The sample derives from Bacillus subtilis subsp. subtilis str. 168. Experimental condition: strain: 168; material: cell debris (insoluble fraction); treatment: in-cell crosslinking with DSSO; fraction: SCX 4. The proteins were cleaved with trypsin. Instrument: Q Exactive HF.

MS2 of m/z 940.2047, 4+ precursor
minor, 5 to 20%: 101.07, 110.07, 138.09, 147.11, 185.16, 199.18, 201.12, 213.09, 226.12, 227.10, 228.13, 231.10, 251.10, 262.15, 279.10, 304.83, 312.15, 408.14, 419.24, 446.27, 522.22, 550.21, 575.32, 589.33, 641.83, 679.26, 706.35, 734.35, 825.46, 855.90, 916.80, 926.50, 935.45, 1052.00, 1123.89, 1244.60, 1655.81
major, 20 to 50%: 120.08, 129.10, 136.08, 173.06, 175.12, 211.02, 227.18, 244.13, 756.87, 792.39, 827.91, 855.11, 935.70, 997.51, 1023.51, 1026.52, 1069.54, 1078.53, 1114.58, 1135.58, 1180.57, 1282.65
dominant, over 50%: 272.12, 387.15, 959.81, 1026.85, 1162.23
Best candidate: DGVDYESLDGQPAHLVFM[+15.9949]IAATEGANNTHLEALSR 0.85
Modified residues: oxidation on M18; Elemental formula: C161H249N45O57S; Share of listed intensity explained: 41%; Cleavages seen: 16 of 34; Species: Bacillus subtilis; Observed mass: 3756.790 Da; Order taken from the database: D1-G2, S7-I19, G24-N27, H29-L30, A32-L33
Fragment ions:
ion	m/z
imm. Q	101.07
imm. H	110.07
imm. F	120.08
imm. Y	136.08
b2	173.06
y1	175.12
a3	244.13
y2	262.15
b3	272.12
b4	387.15
DYE internal	408.14
PAHL internal	419.24
y4	446.27
a5	522.22
b5	550.21
y5	575.32
y12++	641.83
b6	679.26
y13++	706.35
y14++	756.87
y15++	792.39
y7	825.46
y16++	827.91
y8	926.50
parent-H2O++++	935.70
y12	1282.65